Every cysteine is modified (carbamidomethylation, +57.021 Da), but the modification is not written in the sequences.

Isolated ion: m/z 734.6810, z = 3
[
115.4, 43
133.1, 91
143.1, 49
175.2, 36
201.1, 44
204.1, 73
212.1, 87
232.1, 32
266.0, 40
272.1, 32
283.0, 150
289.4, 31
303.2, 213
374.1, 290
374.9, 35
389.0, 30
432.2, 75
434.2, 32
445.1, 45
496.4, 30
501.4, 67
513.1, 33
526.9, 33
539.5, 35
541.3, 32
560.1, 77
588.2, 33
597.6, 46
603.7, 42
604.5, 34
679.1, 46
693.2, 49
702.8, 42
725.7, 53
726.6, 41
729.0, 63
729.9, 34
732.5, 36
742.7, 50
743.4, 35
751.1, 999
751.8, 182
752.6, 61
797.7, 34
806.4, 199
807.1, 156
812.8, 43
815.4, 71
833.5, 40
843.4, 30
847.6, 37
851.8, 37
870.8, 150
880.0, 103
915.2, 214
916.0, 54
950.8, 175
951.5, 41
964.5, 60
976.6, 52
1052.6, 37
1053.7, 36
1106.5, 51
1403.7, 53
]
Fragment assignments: 175.2 (y1 +R); 289.4 (y2 +N); 732.5 (y7); 1106.5 (y10 +MKD); 597.6 (y11^2 +S); 1403.7 (y13 +PL); 751.1 (y14^2 +P); 915.2 (y17^2 +AEQ); 950.8 (y18^2 +A); 143.1 (b1 +(carb)-V); 303.2 (b2 +C); 374.1 (b3 +A); 445.1 (b4 +A); 272.1 (y2-NH3); 806.4 (y15-H2O^2 or y15-NH3^2); 870.8 (y16-H2O^2 or y16-NH3^2); 374.9 (b3 M+1)
Top candidate: (carb)-VCAAEQPPLSMKDGSGLENR
Probability correct: 0.90
Chemical formula: C89H148N28O33S2; Precursor mass error: +0.3 ppm; Intensity explained: 50%; Bonds covered: 11 of 19; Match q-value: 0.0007; Order taken from the database: E5-Q6, P8-L9, M11-D13, G14-E18

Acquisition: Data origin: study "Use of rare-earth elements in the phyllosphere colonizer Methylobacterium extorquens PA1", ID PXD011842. Taxonomy: Methylorubrum extorquens PA1. The sample: strain: PA1; material: bacterial cells. The peptides come from proteins digested with trypsin. The spectra come from Orbitrap Fusion, and fragmentation was by HCD. Low-resolution MS/MS; allow 0.5 m/z on fragment masses.